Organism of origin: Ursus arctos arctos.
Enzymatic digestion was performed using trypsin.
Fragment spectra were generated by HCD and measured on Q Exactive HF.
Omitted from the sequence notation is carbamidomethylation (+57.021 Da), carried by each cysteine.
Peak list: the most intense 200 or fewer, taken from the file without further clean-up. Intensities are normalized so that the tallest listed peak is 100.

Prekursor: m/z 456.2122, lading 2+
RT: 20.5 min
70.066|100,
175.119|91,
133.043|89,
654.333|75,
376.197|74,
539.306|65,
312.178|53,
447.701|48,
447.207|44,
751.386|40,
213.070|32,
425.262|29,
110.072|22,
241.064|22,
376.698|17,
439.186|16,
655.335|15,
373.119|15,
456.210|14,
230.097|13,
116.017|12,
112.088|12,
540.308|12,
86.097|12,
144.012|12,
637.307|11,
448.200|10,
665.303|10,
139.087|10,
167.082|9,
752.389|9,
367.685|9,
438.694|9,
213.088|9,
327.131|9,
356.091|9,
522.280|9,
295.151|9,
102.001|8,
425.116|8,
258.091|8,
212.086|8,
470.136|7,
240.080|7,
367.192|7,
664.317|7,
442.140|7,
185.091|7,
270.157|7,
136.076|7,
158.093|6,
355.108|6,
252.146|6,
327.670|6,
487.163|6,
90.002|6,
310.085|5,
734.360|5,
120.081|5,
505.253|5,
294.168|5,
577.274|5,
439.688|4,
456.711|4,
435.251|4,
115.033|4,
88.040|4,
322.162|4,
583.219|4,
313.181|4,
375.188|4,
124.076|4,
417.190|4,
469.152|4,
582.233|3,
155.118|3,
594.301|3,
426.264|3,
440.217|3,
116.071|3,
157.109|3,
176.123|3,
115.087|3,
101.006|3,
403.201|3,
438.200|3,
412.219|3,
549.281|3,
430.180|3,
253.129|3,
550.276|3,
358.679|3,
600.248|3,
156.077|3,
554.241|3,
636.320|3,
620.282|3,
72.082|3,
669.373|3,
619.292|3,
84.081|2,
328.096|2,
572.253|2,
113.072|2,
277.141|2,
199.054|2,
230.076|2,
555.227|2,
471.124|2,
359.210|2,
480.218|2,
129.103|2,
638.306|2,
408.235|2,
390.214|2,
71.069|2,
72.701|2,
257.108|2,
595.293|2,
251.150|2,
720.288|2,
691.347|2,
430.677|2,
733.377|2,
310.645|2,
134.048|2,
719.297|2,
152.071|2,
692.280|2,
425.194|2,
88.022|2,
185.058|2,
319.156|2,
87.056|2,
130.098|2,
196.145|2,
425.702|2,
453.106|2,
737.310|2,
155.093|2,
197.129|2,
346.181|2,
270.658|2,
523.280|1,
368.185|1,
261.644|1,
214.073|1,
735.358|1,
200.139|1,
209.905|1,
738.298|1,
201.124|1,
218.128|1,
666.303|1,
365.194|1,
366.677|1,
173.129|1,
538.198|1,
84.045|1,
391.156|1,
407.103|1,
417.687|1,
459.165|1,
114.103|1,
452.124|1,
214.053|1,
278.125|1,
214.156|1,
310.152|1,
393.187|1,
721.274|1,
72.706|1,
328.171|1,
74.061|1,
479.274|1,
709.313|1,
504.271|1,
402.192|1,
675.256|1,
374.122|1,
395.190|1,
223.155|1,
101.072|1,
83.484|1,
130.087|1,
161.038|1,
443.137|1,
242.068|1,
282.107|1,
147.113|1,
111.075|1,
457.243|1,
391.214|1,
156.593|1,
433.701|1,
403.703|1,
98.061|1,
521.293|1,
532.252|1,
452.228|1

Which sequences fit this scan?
{"CPDNLHR": "near certain, 99%"}

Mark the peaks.
y1+ 175.119, y2+ 312.178, y3+ 425.262, y4+ 539.306, y4++ 270.157, y5+ 654.333, y5++ 327.670, y6+ 751.386, y6++ 376.197, b2+ 258.091, b3+ 373.119, b4+ 487.163, b5+ 600.248, b6+ 737.310, y1-H2O+ 157.109, y1-NH3+ 158.093, y2-H2O+ 294.168, y2-NH3+ 295.151, y3-NH3+ 408.235, y4-H2O+ 521.293, y4-NH3+ 522.280, y4-NH3++ 261.644, y5-H2O+ 636.320, y5-NH3+ 637.307, y5-NH3++ 319.156, y6-H2O+ 733.377, y6-NH3+ 734.360, y6-H2O++ 367.192, y6-NH3++ 367.685, b2-H2O+ 240.080, b3-H2O+ 355.108, b4-H2O+ 469.152, b4-NH3+ 470.136, b5-H2O+ 582.233, b5-NH3+ 583.219, b6-H2O+ 719.297, a1+ 133.043, a2+ 230.097, a4+ 459.165, a5+ 572.253, a6+ 709.313, precursor-H2O++ 447.207, precursor-NH3++ 447.701, precursor++ 456.210, internal PD-CO 185.091, internal PD 213.088, internal LH-CO 223.155, internal DN 230.076, internal LH 251.150, internal PDN 327.131, internal NLH 365.194, internal PDNL 440.217, internal DNLH 480.218, internal PDNLH 577.274, imm. P 70.066, imm. L/I 86.097, imm. N 87.056, imm. D 88.040, imm. H 110.072, imm. R-NH3 112.088, imm. P iso1 71.069, imm. H iso1 111.075, a1+ iso1 134.048, y1+ iso1 176.123, y4++ iso1 270.658, y2+ iso1 313.181, y5++ iso1 328.171, y6-NH3++ iso1 368.185, b3+ iso1 374.122, y6++ iso1 376.698, y3+ iso1 426.264, precursor-NH3++ iso1 448.200, precursor++ iso1 456.711, y4-NH3+ iso1 523.280, y4+ iso1 540.308, y5-NH3+ iso1 638.306, y5+ iso1 655.335, y6-NH3+ iso1 735.358, y6+ iso1 752.389

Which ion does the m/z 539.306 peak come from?
Ion y4+ is the peak at m/z 539.306: the last 4 residues (NLHR), charge 1+.

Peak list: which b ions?
b2, b3, b4, b5 and b6.

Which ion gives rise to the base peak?
The ion imm. P accounts for m/z 70.066: the immonium ion of proline.

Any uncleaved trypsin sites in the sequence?
Missed cleavages: none.